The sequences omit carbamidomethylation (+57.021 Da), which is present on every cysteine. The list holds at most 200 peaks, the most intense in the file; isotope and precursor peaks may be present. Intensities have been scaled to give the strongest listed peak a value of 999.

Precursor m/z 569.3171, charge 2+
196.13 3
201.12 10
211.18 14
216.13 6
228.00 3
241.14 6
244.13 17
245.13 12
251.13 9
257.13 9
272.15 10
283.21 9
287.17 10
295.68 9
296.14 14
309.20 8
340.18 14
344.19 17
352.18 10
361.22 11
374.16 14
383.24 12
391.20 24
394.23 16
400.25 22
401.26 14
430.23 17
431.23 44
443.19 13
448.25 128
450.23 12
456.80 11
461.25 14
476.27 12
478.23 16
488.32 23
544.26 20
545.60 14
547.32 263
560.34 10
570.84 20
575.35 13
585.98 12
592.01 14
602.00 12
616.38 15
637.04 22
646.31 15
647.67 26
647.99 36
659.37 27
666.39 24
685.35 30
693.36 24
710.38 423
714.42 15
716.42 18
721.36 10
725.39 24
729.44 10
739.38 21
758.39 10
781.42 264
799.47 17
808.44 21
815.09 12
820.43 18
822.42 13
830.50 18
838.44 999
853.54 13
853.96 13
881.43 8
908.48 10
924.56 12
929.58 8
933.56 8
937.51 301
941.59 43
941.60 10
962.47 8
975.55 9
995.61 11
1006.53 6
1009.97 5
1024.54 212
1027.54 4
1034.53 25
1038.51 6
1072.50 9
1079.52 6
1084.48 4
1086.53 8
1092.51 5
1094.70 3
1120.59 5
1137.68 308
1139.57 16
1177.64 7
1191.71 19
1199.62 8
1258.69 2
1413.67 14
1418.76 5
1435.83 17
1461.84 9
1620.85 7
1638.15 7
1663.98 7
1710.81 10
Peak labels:
mz,ion
361.22,y3 +SVR
448.25,y4 +S
547.32,y5 +V
710.38,y6 +Y
781.42,y7 +A
838.44,y8 +G
937.51,y9 +V
1024.54,y10 +S
201.12,b2 +LS
344.19,y3-NH3
430.23,y4-H2O
431.23,y4-NH3
693.36,y6-NH3
820.43,y8-H2O
1006.53,y10-H2O
244.13,int SVG
391.20,int VGAY
Peptide matches:
  LSVGAYVSSVR (firm, 99%)
Mods: none
Calculated mass: 1136.6190 Da
Error: +0.6 ppm
Explained intensity: 65%
Bond coverage: 8 of 10
Protein's organism: Mus musculus
Residues the ladder does not order: S9-R11

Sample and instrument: Sample from Mus musculus. Recorded for this sample: treatment: proximity-dependent biotinylation of Lima1 interactors; extract: anti-biotin antibody enrichment of biotinylated peptides. The proteins underwent trypsin digestion. What were the spectra measured on? timsTOF Pro. Where isotope peaks gave a fragment's charge, it was converted to its singly charged m/z.